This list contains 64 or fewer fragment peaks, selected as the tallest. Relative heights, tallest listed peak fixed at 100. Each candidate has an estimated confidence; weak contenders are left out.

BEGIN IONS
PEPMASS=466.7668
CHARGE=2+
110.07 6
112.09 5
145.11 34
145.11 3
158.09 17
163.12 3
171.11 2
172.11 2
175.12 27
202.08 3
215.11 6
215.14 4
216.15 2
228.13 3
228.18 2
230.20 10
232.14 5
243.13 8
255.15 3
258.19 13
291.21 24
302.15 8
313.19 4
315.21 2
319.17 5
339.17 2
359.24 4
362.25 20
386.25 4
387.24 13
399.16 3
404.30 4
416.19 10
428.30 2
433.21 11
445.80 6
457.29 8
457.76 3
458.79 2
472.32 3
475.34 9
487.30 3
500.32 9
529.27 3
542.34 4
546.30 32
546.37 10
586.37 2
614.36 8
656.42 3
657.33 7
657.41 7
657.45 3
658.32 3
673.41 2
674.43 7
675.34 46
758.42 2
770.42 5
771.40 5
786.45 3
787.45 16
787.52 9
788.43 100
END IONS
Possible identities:
- (+144.10)-LELNSGR (confidence 99%)
Modifications: an iTRAQ 4-plex tag on the N-terminus | Chemical formula: C36[13C]3H69N12[15N]O13 | Mass error: -2.0 ppm | Matched intensity: 51% | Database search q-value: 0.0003 | Taxon: Mus musculus | Neutral mass: 931.519 Da | Order not fixed by the main ion series: none
Peak assignments:
y1: 175.12
y2: 232.14
y3: 319.17
y4: 433.21
y5: 546.30
y6: 675.34
b1: 258.19
b2: 387.24
b3: 500.32
b4: 614.36
b6: 758.42
y1-NH3: 158.09
y2-NH3: 215.11
y3-NH3: 302.15
y4-NH3: 416.19
y5-NH3: 529.27
y6-H2O: 657.33
y6-NH3: 658.32
a1: 230.20
a2: 359.24
a3: 472.32
a4: 586.37
parent-H2O++: 457.76
internal NS: 202.08
internal EL-CO: 215.14
internal LN: 228.13
internal EL: 243.13
R-NH3 immonium: 112.09
tag ion: 145.11

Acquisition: Origin (species): Mus musculus. Sample details: material: sperm; itraq mix: Cmtm4 knockout and wild type. The digest was prepared with trypsin. Instrument | Q Exactive.